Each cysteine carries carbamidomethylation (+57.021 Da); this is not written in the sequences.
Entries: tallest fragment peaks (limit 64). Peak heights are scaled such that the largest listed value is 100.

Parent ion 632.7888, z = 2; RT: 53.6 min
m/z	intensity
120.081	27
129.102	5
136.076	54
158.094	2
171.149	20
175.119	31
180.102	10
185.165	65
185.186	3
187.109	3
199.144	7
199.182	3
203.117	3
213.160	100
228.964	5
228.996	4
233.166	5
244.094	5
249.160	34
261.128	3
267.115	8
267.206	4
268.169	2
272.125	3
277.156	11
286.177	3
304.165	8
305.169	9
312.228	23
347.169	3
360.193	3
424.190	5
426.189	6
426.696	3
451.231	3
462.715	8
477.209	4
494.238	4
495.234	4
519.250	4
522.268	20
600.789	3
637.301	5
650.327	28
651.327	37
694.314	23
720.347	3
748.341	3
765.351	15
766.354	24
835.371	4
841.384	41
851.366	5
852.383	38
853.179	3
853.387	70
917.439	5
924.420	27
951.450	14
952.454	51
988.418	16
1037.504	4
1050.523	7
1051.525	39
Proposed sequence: YLM[+15.9949]FGDAFER (confident)
Mods: oxidation on M3
Calculated monoisotopic mass: 1263.5594 Da
Precursor mass error: +2.9 ppm
Matched intensity: 32%
Bond coverage: 8 of 9
Residues the ladder does not order: Y1-L2
Fragment assignments:
175.119,y1+
304.165,y2+
451.231,y3+
522.268,y4+
637.301,y5+
694.314,y6+
841.384,y7+
988.418,y8+
277.156,b2+
424.190,b3+
158.094,y1-NH3+
924.420,y8-CH4SO+
1037.504,y9-CH4SO+
360.193,b3-CH4SO+
249.160,a2+
600.789,precursor-CH4SO++
244.094,int GDA
120.081,immonium F
136.076,immonium Y

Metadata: The sample: organism: Metallosphaera javensis; material: whole cells; treatment: none (host monoculture). Proteins were cut into peptides with trypsin. Run on Orbitrap Exploris 480, fragmented with HCD.